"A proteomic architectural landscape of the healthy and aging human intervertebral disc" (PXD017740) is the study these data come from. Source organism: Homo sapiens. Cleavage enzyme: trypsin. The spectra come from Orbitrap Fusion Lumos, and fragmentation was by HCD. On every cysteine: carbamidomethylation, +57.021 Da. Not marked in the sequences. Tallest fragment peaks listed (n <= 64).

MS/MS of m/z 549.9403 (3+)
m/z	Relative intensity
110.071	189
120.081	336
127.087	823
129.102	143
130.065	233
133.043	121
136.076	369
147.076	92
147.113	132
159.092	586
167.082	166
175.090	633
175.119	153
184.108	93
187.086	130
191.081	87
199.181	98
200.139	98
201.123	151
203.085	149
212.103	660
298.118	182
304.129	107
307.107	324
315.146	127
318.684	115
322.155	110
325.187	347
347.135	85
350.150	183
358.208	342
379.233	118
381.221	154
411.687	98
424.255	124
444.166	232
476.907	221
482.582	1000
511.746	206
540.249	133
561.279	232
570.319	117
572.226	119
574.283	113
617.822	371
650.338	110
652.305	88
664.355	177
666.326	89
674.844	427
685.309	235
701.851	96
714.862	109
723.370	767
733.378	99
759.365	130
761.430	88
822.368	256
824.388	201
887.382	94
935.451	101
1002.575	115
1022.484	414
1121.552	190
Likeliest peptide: AMPNLVSLHLQHCQ
Estimated probability: 0.99
Lower-ranked matches: -
Modifications: only the fixed ones | Chemical formula: C70H114N22O20S2 | Share of listed intensity explained: 47% | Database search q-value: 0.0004 | Measured neutral mass: 1646.799 Da | Termini: one end was not made by the enzyme | Order not fixed by the main ion series: A1-M2
Annotation:
mz,ion
482.582,y12(3+)
723.370,y12(2+)
175.090,a2
674.844,y11(2+)
1022.484,y8
617.822,y10(2+)
325.187,int(PNL)
307.107,y2
822.368,y6
685.309,y5
561.279,y9(2+)
444.166,y3
511.746,y8(2+)
1121.552,y9
110.071,immonium H
203.085,b2
424.255,int(PNLV)
133.043,immonium C(cam)
572.226,y4
714.862,y12-NH3(2+)
935.451,y7
411.687,y6(2+)
147.076,y1
666.326,y11-NH3(2+)